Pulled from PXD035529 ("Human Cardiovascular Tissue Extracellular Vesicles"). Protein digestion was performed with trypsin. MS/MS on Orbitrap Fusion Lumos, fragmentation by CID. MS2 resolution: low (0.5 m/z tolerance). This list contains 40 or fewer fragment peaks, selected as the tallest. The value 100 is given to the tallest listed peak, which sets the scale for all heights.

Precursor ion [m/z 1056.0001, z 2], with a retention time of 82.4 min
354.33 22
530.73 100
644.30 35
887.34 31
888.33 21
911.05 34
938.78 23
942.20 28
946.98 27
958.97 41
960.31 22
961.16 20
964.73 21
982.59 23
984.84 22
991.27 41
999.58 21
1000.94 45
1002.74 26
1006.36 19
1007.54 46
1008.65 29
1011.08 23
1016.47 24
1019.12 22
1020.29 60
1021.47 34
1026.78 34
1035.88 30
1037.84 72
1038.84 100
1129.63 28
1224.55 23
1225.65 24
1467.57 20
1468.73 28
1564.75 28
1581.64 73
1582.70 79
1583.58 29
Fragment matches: 644.30 is y7, 887.34 is y9, 1129.63 is y11, 982.59 is b9, 1224.55 is b11, 1467.57 is b13, 1581.64 is b14, 1564.75 is b14-NH3, 888.33 is y9+i, 1582.70 is b14+i
Proposed sequence: YELLGTGFTELNENPGAQSA
Est. probability: 0.90
Precursor error: +0.1 ppm
Matched intensity: 25%
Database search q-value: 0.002
Specificity: one end was not made by the enzyme